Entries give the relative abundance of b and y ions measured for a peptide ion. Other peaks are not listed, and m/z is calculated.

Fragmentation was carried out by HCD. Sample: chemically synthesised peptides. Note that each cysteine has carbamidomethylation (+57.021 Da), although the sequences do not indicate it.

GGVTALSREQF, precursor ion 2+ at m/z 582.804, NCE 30
#1 115.05, 0.01 b2
#2 166.09, 0.20 y1
#3 214.12, 0.24 b3
#4 294.14, 0.04 y2
#5 315.17, 0.31 b4
#6 386.20, 0.21 b5
#7 390.21, 0.05 y6(2+)
#8 476.25, 0.08 y8(2+)
#9 499.29, 0.07 b6
#10 500.26, 0.03 b10(2+)
#11 579.29, 0.18 y4
#12 586.32, 0.04 b7
#13 666.32, 0.78 y5
#14 742.42, 0.08 b8
#15 779.40, 1.00 y6
#16 850.44, 0.72 y7
#17 871.46, 0.11 b9
#18 951.49, 0.69 y8
#19 999.52, 0.11 b10

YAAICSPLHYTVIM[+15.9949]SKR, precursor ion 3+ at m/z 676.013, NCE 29
#1 175.12, 0.10 y1
#2 235.11, 0.60 b2
#3 306.14, 0.45 b3
#4 390.25, 0.02 y3
#5 419.23, 0.03 b4
#6 537.28, 0.04 y4
#7 575.81, 0.09 y9(2+)
#8 632.35, 0.02 y10(2+)
#9 639.30, 0.01 b11(2+)
#10 650.37, 0.05 y5
#11 680.87, 0.26 y11(2+)
#12 724.39, 0.29 y12(2+)
#13 749.43, 0.03 y6
#14 804.41, 1.00 y13(2+)
#15 850.48, 0.09 y7
#16 860.95, 0.47 y14(2+)
#17 896.47, 0.94 y15(2+)
#18 931.98, 0.32 y16(2+)
#19 1013.54, 0.10 y8
#20 1150.60, 0.06 y9
#21 1360.74, 0.03 y11
#22 1447.77, 0.01 y12

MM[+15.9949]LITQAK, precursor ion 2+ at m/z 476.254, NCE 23
#1 147.11, 0.03 y1
#2 218.15, 0.05 y2
#3 279.08, 0.49 b2
#4 346.21, 0.03 y3
#5 392.17, 0.20 b3
#6 410.73, 0.20 y7(2+)
#7 447.26, 0.24 y4
#8 505.25, 0.06 b4
#9 560.34, 0.33 y5
#10 673.42, 1.00 y6
#11 734.36, 0.01 b6
#12 805.39, 0.02 b7
#13 820.46, 0.20 y7

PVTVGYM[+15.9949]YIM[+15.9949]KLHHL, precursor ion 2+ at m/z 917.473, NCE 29
#1 197.13, 0.47 b2
#2 269.16, 1.00 y2
#3 298.18, 0.75 b3
#4 397.24, 0.19 b4
#5 406.22, 0.43 y3
#6 454.27, 0.14 b5
#7 519.30, 0.16 y4
#8 617.33, 0.08 b6
#9 647.40, 0.10 y5
#10 719.35, 0.16 y11(2+)
#11 768.89, 0.22 y12(2+)
#12 794.43, 0.25 y6
#13 819.41, 0.74 y13(2+)
#14 851.93, 0.37 b14(2+)
#15 868.95, 0.12 y14(2+)
#16 907.52, 0.20 y7
#17 1040.51, 0.10 b9
#18 1070.58, 0.24 y8
#19 1217.62, 0.15 y9
#20 1380.68, 0.17 y10
#21 1428.73, 0.14 b12
#22 1437.70, 0.39 y11
#23 1536.77, 0.10 y12
#24 1565.79, 0.26 b13
#25 1637.82, 0.11 y13

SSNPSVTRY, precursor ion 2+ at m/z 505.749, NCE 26
#1 175.07, 0.07 b2
#2 182.08, 0.03 y1
#3 289.11, 0.06 b3
#4 338.18, 0.02 y2
#5 361.70, 0.34 y6(2+)
#6 418.72, 0.29 y7(2+)
#7 439.23, 0.10 y3
#8 538.30, 0.06 y4
#9 625.33, 0.12 y5
#10 722.38, 1.00 y6
#11 829.42, 0.01 b8
#12 836.43, 0.12 y7

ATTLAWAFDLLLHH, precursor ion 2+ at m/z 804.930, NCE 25
#1 156.08, 0.65 y1
#2 173.09, 0.05 b2
#3 274.14, 0.14 b3
#4 293.14, 0.22 y2
#5 387.22, 0.26 b4
#6 406.22, 0.19 y3
#7 458.26, 0.34 b5
#8 519.30, 0.14 y4
#9 576.30, 0.10 y9(2+)
#10 611.82, 0.11 y10(2+)
#11 632.39, 0.14 y5
#12 644.34, 0.14 b6
#13 668.36, 0.12 y11(2+)
#14 715.38, 0.12 b7
#15 718.89, 0.19 y12(2+)
#16 747.41, 0.20 y6
#17 769.41, 0.05 y13(2+)
#18 862.45, 0.02 b8
#19 894.48, 0.54 y7
#20 965.52, 0.79 y8
#21 977.47, 0.02 b9
#22 1090.56, 0.04 b10
#23 1151.60, 1.00 y9
#24 1203.64, 0.02 b11
#25 1222.64, 0.53 y10
#26 1335.72, 0.07 y11
#27 1436.77, 0.04 y12
#28 1453.78, 0.14 b13

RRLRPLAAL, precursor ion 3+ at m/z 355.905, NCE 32
#1 132.10, 0.86 y1
#2 157.11, 0.07 b2(2+)
#3 203.14, 0.17 y2
#4 291.70, 0.12 b4(2+)
#5 340.23, 0.15 b5(2+)
#6 396.77, 0.76 b6(2+)
#7 432.29, 1.00 b7(2+)
#8 467.81, 0.21 b8(2+)
#9 640.41, 0.02 y6

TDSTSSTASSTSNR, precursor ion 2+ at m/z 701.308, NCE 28
#1 175.12, 0.05 y1
#2 217.08, 0.26 b2
#3 304.11, 0.10 b3
#4 376.19, 0.06 y3
#5 405.16, 0.06 b4
#6 477.24, 0.06 y4
#7 564.27, 0.22 y5
#8 593.27, 0.16 y12(2+)
#9 651.31, 0.42 y6
#10 722.34, 0.43 y7
#11 823.39, 0.41 y8
#12 910.42, 0.50 y9
#13 997.45, 1.00 y10
#14 1098.50, 0.09 y11
#15 1185.53, 0.18 y12